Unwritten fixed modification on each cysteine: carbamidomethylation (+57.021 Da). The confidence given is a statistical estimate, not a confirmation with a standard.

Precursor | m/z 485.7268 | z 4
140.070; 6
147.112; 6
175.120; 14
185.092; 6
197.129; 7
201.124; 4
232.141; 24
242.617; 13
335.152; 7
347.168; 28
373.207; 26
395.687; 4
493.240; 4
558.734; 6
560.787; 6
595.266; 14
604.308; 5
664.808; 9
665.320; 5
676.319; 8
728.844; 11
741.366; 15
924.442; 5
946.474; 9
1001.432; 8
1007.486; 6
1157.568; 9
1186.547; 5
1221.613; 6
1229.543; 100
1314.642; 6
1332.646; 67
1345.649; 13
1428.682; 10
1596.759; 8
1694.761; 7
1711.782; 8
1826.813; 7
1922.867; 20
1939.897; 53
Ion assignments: 175.12 -> y1 +R, 232.14 -> y2 +G, 347.17 -> y3 +D, 242.62 -> y4++ +H, 741.37 -> y12++, 1596.76 -> y13 +D, 1711.78 -> y14 +D, 1826.81 -> y15 +D, 493.24 -> b8++, 1229.54 -> b10 +ED, 664.81 -> b11++ +V, 728.84 -> b12++ +Q, 595.27 -> y5-NH3, 1694.76 -> y14-NH3, 201.12 -> a2, 1939.90 -> p
What it could be:
1) LDDDRVRDEDVQHDGR | 0.99
Mods: none; Elemental formula: C76H122N28O32; Monoisotopic mass: 1938.8780 Da; Precursor error: +0.1 ppm; Bond coverage: 11 of 15; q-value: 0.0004; Protein match: Quinone-dependent D-lactate dehydrogenase (dld, A0A7H8UG69); Protein's organism: Enterobacter cloacae; Neutral mass: 1938.878 Da

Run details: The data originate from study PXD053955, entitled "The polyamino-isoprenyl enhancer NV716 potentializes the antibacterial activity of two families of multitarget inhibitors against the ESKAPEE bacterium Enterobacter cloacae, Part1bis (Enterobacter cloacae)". Sample: Enterobacter cloacae. The sample: strain: ATCC 23355; material: cell lysate; extract: streptavidin enrichment of click-labelled proteins. Digestion enzyme: trypsin. Instrument for these spectra: Q Exactive Plus. Multiply charged fragments may be listed at their singly charged m/z, since the data were charge-deconvoluted.